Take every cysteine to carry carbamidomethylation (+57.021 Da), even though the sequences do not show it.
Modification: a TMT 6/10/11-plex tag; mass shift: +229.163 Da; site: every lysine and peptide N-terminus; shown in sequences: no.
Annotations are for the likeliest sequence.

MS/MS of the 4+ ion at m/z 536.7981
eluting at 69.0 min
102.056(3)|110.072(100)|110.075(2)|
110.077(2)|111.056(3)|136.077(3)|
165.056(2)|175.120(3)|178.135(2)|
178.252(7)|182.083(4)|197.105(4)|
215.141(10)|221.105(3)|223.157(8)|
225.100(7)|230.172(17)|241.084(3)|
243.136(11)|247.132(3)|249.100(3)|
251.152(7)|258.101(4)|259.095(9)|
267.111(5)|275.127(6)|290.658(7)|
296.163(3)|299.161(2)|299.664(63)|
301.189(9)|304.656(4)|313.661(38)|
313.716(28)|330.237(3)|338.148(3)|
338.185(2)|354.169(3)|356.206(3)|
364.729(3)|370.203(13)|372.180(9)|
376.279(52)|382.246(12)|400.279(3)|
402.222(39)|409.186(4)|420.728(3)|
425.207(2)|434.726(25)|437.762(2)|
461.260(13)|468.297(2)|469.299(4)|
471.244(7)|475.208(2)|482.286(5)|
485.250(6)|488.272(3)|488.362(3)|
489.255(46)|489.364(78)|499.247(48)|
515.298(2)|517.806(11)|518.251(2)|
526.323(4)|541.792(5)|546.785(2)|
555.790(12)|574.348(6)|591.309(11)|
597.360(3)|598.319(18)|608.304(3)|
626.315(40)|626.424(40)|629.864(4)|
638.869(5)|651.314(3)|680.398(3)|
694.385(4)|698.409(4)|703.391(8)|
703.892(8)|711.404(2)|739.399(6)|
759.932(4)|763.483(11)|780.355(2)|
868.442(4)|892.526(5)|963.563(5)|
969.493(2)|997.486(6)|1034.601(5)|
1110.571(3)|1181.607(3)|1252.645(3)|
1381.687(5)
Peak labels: [(110.072, "immonium H"), (489.364, "y2"), (376.279, "y1"), (499.247, "b7^2+"), (489.255, "b3"), (626.315, "b4"), (626.424, "y3"), (402.222, "b2"), (313.661, "b4^2+"), (313.716, "y3^2+"), (434.726, "b6^2+"), (598.319, "a4"), (230.172, "intact tag"), (461.260, "a3"), (370.203, "b5^2+"), (382.246, "y4^2+"), (555.790, "b8^2+"), (763.483, "y4"), (517.806, "y7^2+"), (243.136, "int LE"), (591.309, "b9^2+"), (215.141, "int LE-28"), (259.095, "int EE"), (372.180, "int LEE"), (703.892, "y10^2+ isotope"), (223.157, "int HL-28"), (703.391, "y10^2+"), (251.152, "int HL"), (225.100, "int SH"), (471.244, "b3-18"), (574.348, "y8^2+"), (275.127, "int HH"), (997.486, "b7"), (739.399, "b5"), (892.526, "y5"), (638.869, "y9^2+"), (963.563, "y6"), (267.111, "int EH"), (1034.601, "y7"), (1381.687, "b11"), (482.286, "y6^2+"), (304.656, "b4-18^2+"), (868.442, "b6"), (694.385, "y10-18^2+"), (629.864, "y9-18^2+"), (409.186, "int AAEH"), (197.105, "int SH-28"), (759.932, "y11^2+"), (338.148, "int AEH"), (1252.645, "b10"), (354.169, "int LEE-18"), (608.304, "b4-18"), (1181.607, "b9"), (241.084, "int EE-18"), (249.100, "int EH-18"), (1110.571, "b8"), (247.132, "int HH-28"), (102.056, "immonium E"), (437.762, "y5-18^2+"), (969.493, "a7"), (475.208, "int AEHH"), (338.185, "int SHL"), (546.785, "b8-18^2+"), (711.404, "a5")]
Call: GDSHLEEIAAEHHLK
Est. probability: 0.99
PTMs: only the fixed ones
Calculated monoisotopic mass: 2143.1428 Da
Precursor mass error: +9.6 ppm
Share of listed intensity explained: 83%
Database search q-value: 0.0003
Protein: Iron-sulfur cluster carrier protein (Dhaf_1985, B8FRB0)
Location: 224-238
Order taken from the database: G1-D2

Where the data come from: The specimen is from Desulfitobacterium hafniense DCB-2. Experimental condition: strain: DCB-2; material: cells; extract: OFF-Gel peptide fraction; fraction: 05. Protease: trypsin. Peptides were fragmented with HCD and the spectra were recorded on Orbitrap Fusion Lumos.